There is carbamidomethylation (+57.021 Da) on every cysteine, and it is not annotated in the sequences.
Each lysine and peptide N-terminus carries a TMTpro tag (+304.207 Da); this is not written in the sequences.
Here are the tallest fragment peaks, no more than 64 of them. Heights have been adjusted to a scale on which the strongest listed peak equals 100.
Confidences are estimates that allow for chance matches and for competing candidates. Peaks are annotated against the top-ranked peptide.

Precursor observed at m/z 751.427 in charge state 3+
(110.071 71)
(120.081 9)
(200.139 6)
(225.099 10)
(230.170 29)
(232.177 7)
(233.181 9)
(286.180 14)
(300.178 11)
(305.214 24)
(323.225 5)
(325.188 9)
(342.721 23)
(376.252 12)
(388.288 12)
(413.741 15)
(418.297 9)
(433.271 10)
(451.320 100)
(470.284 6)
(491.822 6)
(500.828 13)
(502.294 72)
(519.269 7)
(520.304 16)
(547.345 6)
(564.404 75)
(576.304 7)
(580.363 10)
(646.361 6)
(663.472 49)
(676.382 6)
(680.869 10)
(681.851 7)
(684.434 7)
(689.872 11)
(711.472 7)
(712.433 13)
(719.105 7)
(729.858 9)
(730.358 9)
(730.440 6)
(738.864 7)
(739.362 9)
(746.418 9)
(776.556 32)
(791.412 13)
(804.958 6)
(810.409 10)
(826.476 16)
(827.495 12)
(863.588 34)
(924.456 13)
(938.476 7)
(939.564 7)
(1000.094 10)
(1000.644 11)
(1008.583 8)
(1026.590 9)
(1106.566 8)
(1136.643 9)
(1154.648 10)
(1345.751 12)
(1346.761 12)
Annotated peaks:
451.320	y1 +K
564.404	y2 +I
663.472	y3 +V
776.556	y4 +L
863.588	y5 +S
1000.644	y6 +H
500.828	y6 2+
376.252	b1 +A
433.271	b2 +G
810.409	b5 +S[Phospho]PI
924.456	b6 +N
738.864	b11 2+
491.822	y6-H2O 2+
502.294	b3-H3PO4
712.433	b5-H3PO4
826.476	b6-H3PO4
939.564	b7-H3PO4
1026.590	b8-H3PO4
1106.566	b8-H2O
1154.648	b9-H3PO4
646.361	b10-H3PO4 2+
689.872	b11-H3PO4 2+
729.858	b11-H2O 2+
746.418	b12-H3PO4 2+
225.099	HS internal
325.188	PIN internal
110.071	imm H
305.214	whole tag
730.358	b11-H2O 2+ 13C
739.362	b11 2+ 13C
Possible identities:
1) AGS[Phospho]PINLSQHSLVIK (prob. 99%)
Modified residues: phosphorylation on S3 | Elemental formula: C85[13C]14H169N22[15N]4O30P | Matched intensity: 67% | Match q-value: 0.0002 | Protein: Nuclear receptor-interacting protein 1 (NRIP1, P48552) | Residues: 562-576 | Neutral mass: 2251.259 Da

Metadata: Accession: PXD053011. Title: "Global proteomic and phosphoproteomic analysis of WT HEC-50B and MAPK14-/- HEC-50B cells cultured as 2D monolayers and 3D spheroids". In terms of species, the sample is from Homo sapiens. Sample details: strain: HEC-50B; material: cells; time: 12 days culture; extract: phosphopeptides (Fe-NTA enrichment); mixed conditions: wild type and MAPK14 knockout, 2D monolayer and 3D spheroid; fraction: 4. Digestion was done with trypsin. How were the spectra acquired? On Orbitrap Exploris 480, using HCD.